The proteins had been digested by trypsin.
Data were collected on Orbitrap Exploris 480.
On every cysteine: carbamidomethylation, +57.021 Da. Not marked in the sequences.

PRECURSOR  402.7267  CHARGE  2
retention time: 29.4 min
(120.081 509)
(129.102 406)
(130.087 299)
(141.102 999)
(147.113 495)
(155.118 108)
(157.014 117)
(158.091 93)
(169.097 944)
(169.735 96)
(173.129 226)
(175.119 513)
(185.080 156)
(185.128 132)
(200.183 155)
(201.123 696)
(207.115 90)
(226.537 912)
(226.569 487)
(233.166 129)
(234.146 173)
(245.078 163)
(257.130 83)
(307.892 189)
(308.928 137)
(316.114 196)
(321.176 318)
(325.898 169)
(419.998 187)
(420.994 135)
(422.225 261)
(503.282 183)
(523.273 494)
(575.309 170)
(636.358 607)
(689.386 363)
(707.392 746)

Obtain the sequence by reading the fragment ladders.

The precursor ion at m/z 402.7267 carries charge 2+, so its neutral mass is 803.439 Da.

Stepping through the y ions from the C-terminus, beginning from water plus a proton (19.018):
y1 147.113: +128.095 = K
y2 234.146: +87.033 = S
y3 321.176: +87.030 = S
y4 422.225: +101.049 = T
y5 523.273: +101.048 = T
y6 636.358: +113.085 = L/I
y7 707.392: +71.034 = A
Remainder from the last y ion to MH+: 97.05 = P

So the match is PAITTSSK, and its mass works out to 803.439 Da. Caveat: nothing in these steps tells L from I.

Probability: 99%
Marked peaks:
* 147.11 = y1
* 234.15 = y2
* 321.18 = y3
* 422.23 = y4
* 523.27 = y5
* 636.36 = y6
* 707.39 = y7
* 169.10 = b2
* 129.10 = y1-H2O
* 130.09 = y1-NH3
* 689.39 = y7-H2O
* 141.10 = a2
* 185.13 = int. AI